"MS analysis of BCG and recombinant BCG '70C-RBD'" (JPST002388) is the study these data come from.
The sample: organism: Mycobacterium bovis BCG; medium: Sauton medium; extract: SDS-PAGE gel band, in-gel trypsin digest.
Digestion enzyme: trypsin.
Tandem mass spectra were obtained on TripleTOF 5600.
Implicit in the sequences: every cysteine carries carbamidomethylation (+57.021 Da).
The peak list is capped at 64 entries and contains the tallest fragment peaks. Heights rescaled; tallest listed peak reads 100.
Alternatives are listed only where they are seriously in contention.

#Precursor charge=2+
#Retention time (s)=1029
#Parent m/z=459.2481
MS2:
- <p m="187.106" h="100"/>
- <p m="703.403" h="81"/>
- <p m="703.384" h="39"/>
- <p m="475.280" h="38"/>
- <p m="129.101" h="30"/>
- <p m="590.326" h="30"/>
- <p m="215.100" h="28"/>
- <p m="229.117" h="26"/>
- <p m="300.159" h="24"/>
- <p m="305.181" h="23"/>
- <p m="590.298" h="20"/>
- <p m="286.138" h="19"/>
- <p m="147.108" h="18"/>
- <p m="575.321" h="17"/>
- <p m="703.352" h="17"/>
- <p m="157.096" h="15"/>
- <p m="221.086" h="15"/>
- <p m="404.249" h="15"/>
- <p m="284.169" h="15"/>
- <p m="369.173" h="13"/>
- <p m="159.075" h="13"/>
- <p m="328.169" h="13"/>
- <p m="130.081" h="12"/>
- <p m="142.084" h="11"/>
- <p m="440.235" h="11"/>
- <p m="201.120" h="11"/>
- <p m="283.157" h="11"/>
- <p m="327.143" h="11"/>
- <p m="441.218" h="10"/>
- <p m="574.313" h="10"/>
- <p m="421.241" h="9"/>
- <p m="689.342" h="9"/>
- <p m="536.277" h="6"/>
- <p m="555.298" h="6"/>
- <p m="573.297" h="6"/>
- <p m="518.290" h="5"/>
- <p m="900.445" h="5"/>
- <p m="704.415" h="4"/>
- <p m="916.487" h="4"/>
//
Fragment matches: y1 147.108, y3 305.181, y4 404.249, y5 475.280, y6 590.326, y7 703.403, b2 215.100, y1-H2O 129.101, y2-NH3 201.120, y6-NH3 573.297, a2 187.106, internal SA 159.075, internal LD 229.117, internal DAV 286.138, internal LDA 300.159, y7 13C 704.415
Assignment: DVLDAVSAK - 99%
Molecular formula: C39H68N10O15
Precursor mass error: -5.4 ppm
Intensity explained: 62%
Bonds covered: 6 of 8
Neutral mass: 916.482 Da